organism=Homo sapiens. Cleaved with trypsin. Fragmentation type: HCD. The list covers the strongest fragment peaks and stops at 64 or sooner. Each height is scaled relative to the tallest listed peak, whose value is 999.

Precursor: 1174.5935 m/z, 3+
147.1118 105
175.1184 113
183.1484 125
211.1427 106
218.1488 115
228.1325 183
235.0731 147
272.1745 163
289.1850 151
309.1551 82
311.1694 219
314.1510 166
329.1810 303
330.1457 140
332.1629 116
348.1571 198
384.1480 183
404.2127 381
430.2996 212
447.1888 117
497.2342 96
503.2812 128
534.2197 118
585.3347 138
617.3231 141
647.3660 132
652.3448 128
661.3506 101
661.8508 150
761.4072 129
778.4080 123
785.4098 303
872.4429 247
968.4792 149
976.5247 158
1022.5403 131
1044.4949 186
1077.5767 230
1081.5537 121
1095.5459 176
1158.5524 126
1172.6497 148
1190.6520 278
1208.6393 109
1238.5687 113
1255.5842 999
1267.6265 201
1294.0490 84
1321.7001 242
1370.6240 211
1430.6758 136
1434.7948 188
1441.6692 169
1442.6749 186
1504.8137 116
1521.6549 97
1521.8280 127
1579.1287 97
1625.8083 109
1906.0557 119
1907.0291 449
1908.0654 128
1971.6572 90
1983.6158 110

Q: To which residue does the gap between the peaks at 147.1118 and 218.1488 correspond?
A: The gap is 71.0370, which matches alanine (A), residue mass 71.0371.

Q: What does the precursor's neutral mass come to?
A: 3520.759 Da = 3 × (m/z − 1.00728).

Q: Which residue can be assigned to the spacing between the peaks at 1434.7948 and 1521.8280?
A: They sit 87.0332 apart, and that matches serine (S) (residue mass 87.0320).

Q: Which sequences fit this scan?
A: WLPIHTVETIMISVISM[Oxidation]LADPNGDSPANVDAAK, probability 99%

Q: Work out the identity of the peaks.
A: y1 at 147.11 | internal LP-CO at 183.15 | internal LP at 211.14 | y2 at 218.15 | internal SM[Oxidation] at 235.07 | a2 at 272.17 | y3 at 289.19 | internal MIS-H2O at 314.15 | internal ISM[Oxidation]-H2O at 330.15 | internal MIS at 332.16 | internal ISM[Oxidation] at 348.16 | internal DPNG at 384.15 | y4 at 404.21 | internal M[Oxidation]LAD at 447.19 | internal PANVD at 497.23 | y5 at 503.28 | y6 at 617.32 | b5 at 647.37 | b11-H2O++ at 652.34 | b11++ at 661.35 | b11++ iso1 at 661.85 | b13++ at 761.41 | y8 at 785.41 | y9 at 872.44 | b8 at 976.52 | y11 at 1044.49 | b9 at 1077.58 | y12 at 1158.55 | b10-H2O at 1172.65 | b10 at 1190.65 | y13-NH3 at 1238.57 | y13 at 1255.58 | b11 at 1321.70 | y14 at 1370.62 | b12 at 1434.79 | y15 at 1441.67 | y15 iso1 at 1442.67 | b13 at 1521.83